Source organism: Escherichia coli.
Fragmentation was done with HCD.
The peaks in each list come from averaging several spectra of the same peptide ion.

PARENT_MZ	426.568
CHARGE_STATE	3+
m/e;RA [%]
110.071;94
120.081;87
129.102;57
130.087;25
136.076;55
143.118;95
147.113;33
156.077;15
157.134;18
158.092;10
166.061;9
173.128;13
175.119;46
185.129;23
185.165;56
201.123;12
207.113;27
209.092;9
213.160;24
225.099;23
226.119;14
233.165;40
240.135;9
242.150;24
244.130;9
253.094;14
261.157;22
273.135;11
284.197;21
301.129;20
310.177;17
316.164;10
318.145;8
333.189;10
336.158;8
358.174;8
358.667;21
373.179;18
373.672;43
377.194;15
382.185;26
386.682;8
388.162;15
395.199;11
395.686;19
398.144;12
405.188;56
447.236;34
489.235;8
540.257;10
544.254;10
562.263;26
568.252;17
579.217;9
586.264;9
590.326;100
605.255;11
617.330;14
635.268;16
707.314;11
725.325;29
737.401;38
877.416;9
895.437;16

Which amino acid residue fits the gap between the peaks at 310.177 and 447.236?
Spacing 137.059 -> histidine (H), residue mass 137.059.

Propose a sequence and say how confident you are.
VLAVAVYN[+0.9840]HYK
Estimated confidence: confident, 99%
Also possible: nothing close

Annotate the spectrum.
{"147.11": "y1 +K", "310.18": "y2 +Y", "447.24": "y3 +H", "562.26": "y4 +N[+0.9840]", "725.33": "y5 +Y", "895.44": "y7 +AV", "213.16": "b2 +VL", "284.20": "b3 +A", "129.10": "y1-H2O", "130.09": "y1-NH3", "544.25": "y4-H2O", "185.17": "a2", "242.15": "internal AVA", "579.22": "internal YN[+0.9840]HY", "110.07": "immonium H", "136.08": "immonium Y"}